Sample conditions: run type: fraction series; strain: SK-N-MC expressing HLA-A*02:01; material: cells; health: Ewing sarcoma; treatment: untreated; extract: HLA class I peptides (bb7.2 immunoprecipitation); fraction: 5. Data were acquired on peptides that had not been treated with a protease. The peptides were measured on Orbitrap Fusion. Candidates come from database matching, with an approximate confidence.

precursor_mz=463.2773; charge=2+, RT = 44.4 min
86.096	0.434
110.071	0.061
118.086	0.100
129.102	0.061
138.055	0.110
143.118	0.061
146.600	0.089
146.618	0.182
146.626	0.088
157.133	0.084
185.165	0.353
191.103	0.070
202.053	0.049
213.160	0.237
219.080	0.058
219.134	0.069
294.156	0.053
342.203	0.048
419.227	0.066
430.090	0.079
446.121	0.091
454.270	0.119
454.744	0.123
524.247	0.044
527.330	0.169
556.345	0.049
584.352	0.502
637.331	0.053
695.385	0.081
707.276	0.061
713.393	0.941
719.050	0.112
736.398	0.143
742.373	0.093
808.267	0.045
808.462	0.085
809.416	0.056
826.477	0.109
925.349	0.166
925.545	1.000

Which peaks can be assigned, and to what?
86.10 [immonium L/I], 118.09 [y(1)], 185.17 [a(2)], 213.16 [b(2)], 342.20 [b(3)], 454.27 [prec-H2O²⁺], 527.33 [y(5)], 584.35 [y(6)], 695.39 [y(7)-H2O], 713.39 [y(7)], 808.46 [b(8)], 826.48 [y(8)], 925.55 [prec]

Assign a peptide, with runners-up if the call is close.
  VLEGPGRVV	0.99

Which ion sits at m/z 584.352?
Ion y(6) is the peak at m/z 584.352: the last 6 residues (GPGRVV), charge 1+.